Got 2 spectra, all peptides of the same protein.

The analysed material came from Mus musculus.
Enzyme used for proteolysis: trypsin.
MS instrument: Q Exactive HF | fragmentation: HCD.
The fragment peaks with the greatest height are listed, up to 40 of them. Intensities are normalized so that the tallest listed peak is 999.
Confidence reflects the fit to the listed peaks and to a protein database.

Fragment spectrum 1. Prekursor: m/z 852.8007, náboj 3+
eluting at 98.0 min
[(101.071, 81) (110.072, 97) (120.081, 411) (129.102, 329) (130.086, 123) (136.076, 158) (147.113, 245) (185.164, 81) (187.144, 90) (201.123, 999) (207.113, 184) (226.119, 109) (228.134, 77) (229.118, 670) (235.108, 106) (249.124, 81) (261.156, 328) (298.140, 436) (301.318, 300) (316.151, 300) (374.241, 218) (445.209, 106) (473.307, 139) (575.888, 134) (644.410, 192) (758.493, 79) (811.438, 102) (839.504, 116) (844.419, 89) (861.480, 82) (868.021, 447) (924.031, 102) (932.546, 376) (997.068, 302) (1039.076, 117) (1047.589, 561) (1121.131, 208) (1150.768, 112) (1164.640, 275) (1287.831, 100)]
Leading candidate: DLSFTEEGYQVHPRLVVIVLNK
Confidence in the match: 0.99
Also possible: none
Annotation: 101.07 is immonium Q; 110.07 is immonium H; 120.08 is immonium F; 129.10 is y1-H2O; 130.09 is y1-NH3; 136.08 is immonium Y; 147.11 is y1; 201.12 is a2; 207.11 is int(SF-CO); 228.13 is int(QV); 229.12 is b2; 235.11 is int(SF); 249.12 is int(FT); 261.16 is y2; 298.14 is b3-H2O; 316.15 is b3; 374.24 is y3; 445.21 is b4-H2O; 473.31 is y4; 575.89 is y10^2; 644.41 is y11^2; 839.50 is y14^2; 868.02 is y15^2; 924.03 is y16-NH3^2; 932.55 is y16^2; 997.07 is y17^2; 1039.08 is y18-NH3^2; 1047.59 is y18^2; 1121.13 is y19^2; 1150.77 is y10; 1164.64 is y20^2; 1287.83 is y11

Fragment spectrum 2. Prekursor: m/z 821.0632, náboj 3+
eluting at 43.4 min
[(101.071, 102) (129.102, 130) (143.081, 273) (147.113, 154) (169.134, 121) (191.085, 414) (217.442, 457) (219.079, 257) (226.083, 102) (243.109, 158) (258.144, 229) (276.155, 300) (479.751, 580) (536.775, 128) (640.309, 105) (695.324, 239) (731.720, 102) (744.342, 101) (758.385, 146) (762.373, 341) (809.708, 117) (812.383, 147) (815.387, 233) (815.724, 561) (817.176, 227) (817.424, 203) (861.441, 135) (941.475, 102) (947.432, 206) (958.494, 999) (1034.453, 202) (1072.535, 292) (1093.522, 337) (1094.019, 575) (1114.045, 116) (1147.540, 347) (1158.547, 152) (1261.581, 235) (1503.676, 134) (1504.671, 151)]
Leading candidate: SMESLRQDSLNQNPVSQRDEK
Confidence in the match: 0.99
Also possible: none
Annotation: 101.07 is immonium Q; 129.10 is y1-H2O; 147.11 is y1; 191.09 is a2; 219.08 is b2; 243.11 is int(NQ); 258.14 is y2-H2O; 276.16 is y2; 479.75 is y8^2; 536.78 is y9^2; 695.32 is b12^2; 762.37 is y6; 815.39 is y14^2; 861.44 is y7; 941.48 is y8-NH3; 947.43 is b8; 958.49 is y8; 1034.45 is b9; 1072.54 is y9; 1093.52 is b19^2; 1094.02 is b19^2 iso1; 1147.54 is b10; 1261.58 is b11; 1503.68 is b13; 1504.67 is b13 iso1

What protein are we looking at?
Glutamate receptor ionotropic, NMDA 2A (Grin2a, P35436).

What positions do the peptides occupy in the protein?
DLSFTEEGYQVHPRLVVIVLNK (347-368), SMESLRQDSLNQNPVSQRDEK (1017-1037).

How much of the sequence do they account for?
They account for 43 of the protein's 1464 residues (3%).